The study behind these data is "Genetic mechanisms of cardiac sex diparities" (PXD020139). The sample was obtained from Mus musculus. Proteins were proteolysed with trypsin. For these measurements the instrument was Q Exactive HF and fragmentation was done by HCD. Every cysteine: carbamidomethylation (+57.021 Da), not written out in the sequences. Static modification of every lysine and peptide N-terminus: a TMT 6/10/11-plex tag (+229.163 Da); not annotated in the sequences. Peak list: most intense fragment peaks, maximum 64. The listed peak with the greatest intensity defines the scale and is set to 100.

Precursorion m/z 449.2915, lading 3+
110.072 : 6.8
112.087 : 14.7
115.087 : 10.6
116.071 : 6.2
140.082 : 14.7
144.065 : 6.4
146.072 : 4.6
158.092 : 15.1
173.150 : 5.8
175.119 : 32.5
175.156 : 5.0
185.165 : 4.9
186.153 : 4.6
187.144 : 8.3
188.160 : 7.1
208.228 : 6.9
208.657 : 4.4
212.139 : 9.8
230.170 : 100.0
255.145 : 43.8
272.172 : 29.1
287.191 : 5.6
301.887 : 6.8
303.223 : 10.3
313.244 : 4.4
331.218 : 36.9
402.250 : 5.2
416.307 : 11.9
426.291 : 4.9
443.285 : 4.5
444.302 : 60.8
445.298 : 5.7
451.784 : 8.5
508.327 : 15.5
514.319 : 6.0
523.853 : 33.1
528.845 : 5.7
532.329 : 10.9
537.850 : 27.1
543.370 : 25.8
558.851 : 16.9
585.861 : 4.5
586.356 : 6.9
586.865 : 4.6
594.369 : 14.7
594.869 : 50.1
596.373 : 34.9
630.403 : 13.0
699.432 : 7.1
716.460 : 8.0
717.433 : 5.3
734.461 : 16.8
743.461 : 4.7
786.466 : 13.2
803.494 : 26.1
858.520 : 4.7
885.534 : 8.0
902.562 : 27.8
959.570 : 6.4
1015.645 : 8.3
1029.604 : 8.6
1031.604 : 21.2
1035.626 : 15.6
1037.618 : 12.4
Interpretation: TIVSSKPR (secure)
Modified residues: only the fixed ones
Calculated monoisotopic mass: 1344.8495 Da
Bond coverage: 7 of 7
Taxon: Mus musculus
Precursor neutral mass: 1344.853 Da
Termini: one end was not made by the enzyme
Ion assignments: 112.087: imm(R-17), 158.092: y1-17, 175.119: y1, 230.170: cleaved tag, 255.145: y2-17, 272.172: y2, 303.223: a1, 331.218: b1, 402.250: y5(2+), 416.307: a2, 426.291: b2-18, 443.285: prec-18(3+), 444.302: b2, 445.298: int. SK, 451.784: y6(2+), 508.327: y7(2+), 514.319: int. SSK-18, 528.845: b6-18(2+), 532.329: int. SSK, 537.850: b6(2+), 543.370: b3, 630.403: b4, 716.460: y4, 717.433: b5, 786.466: y5-17, 803.494: y5, 885.534: y6-17, 902.562: y6, 1015.645: y7